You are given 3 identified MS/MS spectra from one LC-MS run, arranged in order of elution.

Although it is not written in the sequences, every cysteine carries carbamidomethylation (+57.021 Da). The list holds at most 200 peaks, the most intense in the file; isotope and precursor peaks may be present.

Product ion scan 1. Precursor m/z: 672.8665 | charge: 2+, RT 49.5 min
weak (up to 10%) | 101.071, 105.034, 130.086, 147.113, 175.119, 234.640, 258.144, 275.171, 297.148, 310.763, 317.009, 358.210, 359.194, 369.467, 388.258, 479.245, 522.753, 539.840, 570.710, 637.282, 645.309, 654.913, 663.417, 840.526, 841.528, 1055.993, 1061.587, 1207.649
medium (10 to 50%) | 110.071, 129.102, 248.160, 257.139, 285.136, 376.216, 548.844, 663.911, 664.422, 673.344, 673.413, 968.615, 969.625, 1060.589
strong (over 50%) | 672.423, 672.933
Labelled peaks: 147.113 -> y1 | 275.171 -> y2 | 388.258 -> y3 | 1060.589 -> y9 | 1207.649 -> y10 | 285.136 -> b2 | 479.245 -> b8^2 | 129.102 -> y1-H2O | 130.086 -> y1-NH3 | 257.139 -> a2 | 101.071 -> immonium Q | 110.071 -> immonium H | 1061.587 -> y9 iso1
Peptide candidates: {"HFSKTNELLQK": "99%"}
Modifications: none | Elemental formula: C60H97N17O18 | Calculated monoisotopic mass: 1343.7197 Da | Precursor mass error: -1.0 ppm | Bond coverage: 5 of 10 | Source protein: Uracil-DNA glycosylase (UNG, P13051)

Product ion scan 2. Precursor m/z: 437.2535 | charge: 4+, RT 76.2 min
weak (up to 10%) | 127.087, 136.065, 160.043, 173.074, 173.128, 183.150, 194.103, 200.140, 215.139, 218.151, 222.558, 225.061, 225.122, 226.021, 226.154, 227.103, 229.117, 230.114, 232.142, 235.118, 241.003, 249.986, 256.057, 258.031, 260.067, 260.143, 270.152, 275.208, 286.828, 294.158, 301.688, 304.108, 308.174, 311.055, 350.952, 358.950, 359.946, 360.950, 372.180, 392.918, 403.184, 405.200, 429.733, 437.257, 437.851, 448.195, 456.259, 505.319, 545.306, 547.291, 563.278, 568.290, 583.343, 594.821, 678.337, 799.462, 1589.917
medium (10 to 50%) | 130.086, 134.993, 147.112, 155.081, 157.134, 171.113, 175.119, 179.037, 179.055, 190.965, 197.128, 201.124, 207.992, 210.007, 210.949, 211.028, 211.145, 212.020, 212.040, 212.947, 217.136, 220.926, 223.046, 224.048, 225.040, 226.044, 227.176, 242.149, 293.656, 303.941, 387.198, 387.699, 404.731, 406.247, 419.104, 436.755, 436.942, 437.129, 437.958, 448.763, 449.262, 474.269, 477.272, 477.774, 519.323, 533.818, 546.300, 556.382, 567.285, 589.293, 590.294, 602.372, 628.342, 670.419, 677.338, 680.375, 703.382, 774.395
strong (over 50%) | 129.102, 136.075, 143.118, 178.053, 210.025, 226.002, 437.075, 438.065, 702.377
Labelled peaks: 147.112 -> y1 | 218.151 -> y2 | 556.382 -> y5 | 670.419 -> y6 | 799.462 -> y7 | 448.763 -> y8^2 | 477.272 -> y9^2 | 533.818 -> y10^2 | 567.285 -> b6 | 680.375 -> b7 | 474.269 -> b10^2 | 129.102 -> y1-H2O | 130.086 -> y1-NH3 | 200.140 -> y2-H2O | 201.124 -> y2-NH3 | 449.262 -> y8^2 iso1 | 477.774 -> y9^2 iso1 | 568.290 -> b6 iso1
Peptide candidates: {"STHGLAILGPENPKIAK": "90%"}
Modifications: none | Elemental formula: C78H132N22O23 | Calculated monoisotopic mass: 1744.9836 Da | Precursor mass error: +0.8 ppm | Bond coverage: 9 of 16 | Source protein: Presequence protease, mitochondrial (PITRM1, Q5JRX3)

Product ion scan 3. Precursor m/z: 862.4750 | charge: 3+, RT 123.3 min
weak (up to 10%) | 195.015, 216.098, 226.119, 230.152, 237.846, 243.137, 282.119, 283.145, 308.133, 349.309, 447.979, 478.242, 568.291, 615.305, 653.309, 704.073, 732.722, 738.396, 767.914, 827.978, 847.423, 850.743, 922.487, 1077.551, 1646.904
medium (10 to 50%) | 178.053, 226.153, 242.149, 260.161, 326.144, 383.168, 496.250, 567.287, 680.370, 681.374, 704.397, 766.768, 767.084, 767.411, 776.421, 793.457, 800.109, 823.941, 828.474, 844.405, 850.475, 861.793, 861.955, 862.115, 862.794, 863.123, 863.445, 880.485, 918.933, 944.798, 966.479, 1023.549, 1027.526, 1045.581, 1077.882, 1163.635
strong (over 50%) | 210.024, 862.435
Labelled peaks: 260.161 -> y2 | 1045.581 -> y19^2 | 326.144 -> b3 | 383.168 -> b4 | 496.250 -> b5 | 567.287 -> b6 | 680.370 -> b7 | 793.457 -> b8 | 850.475 -> b9 | 1163.635 -> b22^2 | 242.149 -> y2-H2O | 243.137 -> y2-NH3 | 308.133 -> b3-H2O | 478.242 -> b5-H2O | 568.291 -> b6 iso1 | 681.374 -> b7 iso1
Peptide candidates: {"STHGLAILGPENPKIAKDPSWIIQ": "90%"}
Modifications: none | Elemental formula: C118H189N31O34 | Calculated monoisotopic mass: 2584.4013 Da | Precursor mass error: +0.7 ppm | Bond coverage: 8 of 23 | Source protein: Presequence protease, mitochondrial (PITRM1, Q5JRX3)

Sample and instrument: The study's record names Homo sapiens and Mus musculus. The proteins were cleaved with trypsin. The experiment used Q Exactive as its mass spectrometer.